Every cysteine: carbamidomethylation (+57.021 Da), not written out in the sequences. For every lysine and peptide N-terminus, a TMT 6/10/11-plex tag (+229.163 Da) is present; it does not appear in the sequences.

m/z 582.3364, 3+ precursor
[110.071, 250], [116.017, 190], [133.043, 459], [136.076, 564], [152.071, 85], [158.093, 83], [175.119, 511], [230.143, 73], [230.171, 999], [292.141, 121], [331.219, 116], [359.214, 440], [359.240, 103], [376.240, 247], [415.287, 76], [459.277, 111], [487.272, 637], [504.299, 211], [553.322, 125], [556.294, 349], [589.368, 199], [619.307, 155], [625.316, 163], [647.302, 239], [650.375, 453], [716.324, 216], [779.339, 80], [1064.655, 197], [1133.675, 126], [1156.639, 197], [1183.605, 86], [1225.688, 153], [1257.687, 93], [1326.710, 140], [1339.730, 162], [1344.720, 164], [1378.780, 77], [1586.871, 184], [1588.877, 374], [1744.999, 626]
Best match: HKSETDTSLIR (0.99)
Modified residues: only the fixed ones | Chemical formula: C69[13C]8H131N19[15N]2O24 | Calculated mass: 1743.9885 Da | Mass error: -0.6 ppm | Bonds covered: 5 of 10 | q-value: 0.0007 | Source protein: T-complex protein 1 subunit zeta (CCT6A, P40227) | Location: 198-208 | Protein's organism: Homo sapiens | Measured neutral mass: 1743.987 Da | Stretches of unproven order: K2-D6
Peaks accounted for: [(175.12, "y1"), (589.37, "y5"), (1378.78, "y10"), (1156.64, "b6"), (1257.69, "b7"), (1344.72, "b8"), (158.09, "y1-NH3"), (1326.71, "b8-H2O"), (1745.00, "precursor"), (110.07, "H immonium"), (230.17, "tag ion")]

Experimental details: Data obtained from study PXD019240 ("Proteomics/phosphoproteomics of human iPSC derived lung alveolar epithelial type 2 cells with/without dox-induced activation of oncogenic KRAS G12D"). Sample organism: Homo sapiens. Sample details: strain: iPSC line with NKX2-1 GFP and SFTPC tdTomato reporters; material: iPSC-derived alveolar epithelial type 2 cells; genotype: doxycycline-inducible KRAS G12D in AAVS1; extract: whole proteome; tmt mix: doxycycline vs vehicle. The peptides come from proteins digested with trypsin. Instrument used: Q Exactive HF-X. Processing: isotope clusters collapsed and converted to charge 1; other peaks left as measured.